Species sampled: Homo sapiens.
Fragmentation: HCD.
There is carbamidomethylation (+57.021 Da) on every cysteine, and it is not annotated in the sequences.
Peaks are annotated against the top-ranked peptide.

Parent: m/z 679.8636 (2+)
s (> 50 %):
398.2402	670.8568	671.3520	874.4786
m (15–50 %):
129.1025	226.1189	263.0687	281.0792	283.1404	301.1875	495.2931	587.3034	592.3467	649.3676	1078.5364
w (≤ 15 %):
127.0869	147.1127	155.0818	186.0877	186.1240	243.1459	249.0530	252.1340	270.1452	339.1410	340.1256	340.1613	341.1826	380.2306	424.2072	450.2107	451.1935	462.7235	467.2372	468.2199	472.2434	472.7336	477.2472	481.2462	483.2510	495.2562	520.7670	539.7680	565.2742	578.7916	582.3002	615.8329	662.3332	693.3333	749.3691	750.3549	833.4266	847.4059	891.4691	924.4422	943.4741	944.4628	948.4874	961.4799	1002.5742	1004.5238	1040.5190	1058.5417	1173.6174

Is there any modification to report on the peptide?
None to report.

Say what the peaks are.
y1 147.1127, y3 301.1875, y4 398.2402, y5 495.2931, y6 592.3467, y7 649.3676, y9 874.4786, y10 1002.5742, y13++ 615.8329, b2 186.0877, b6 582.3002, b10 961.4799, b10++ 481.2462, b11 1058.5417, y1-H2O 129.1025, y2-H2O 186.1240, y4-H2O 380.2306, b4-H2O 339.1410, b4-NH3 340.1256, b5-H2O 467.2372, b5-NH3 468.2199, b6-NH3 565.2742, b7-NH3 693.3333, b8-H2O 749.3691, b8-NH3 750.3549, b9-NH3 847.4059, b9-NH3++ 424.2072, b10-H2O 943.4741, b10-NH3 944.4628, b10-H2O++ 472.2434, b10-NH3++ 472.7336, b11-H2O 1040.5190, b11-H2O++ 520.7670, p-H2O++ 670.8568, p-NH3++ 671.3520, GP-CO internal 127.0869, GP internal 155.0818, PQ internal 226.1189, NK internal 243.1459, GPP internal 252.1340, PQG internal 283.1404, PQGPP internal 477.2472

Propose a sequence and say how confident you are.
QGGNKPQGPPPPGK
Probability: 0.99

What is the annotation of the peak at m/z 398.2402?
m/z 398.2402: y4, the last 4 residues (PPGK), charge 1+.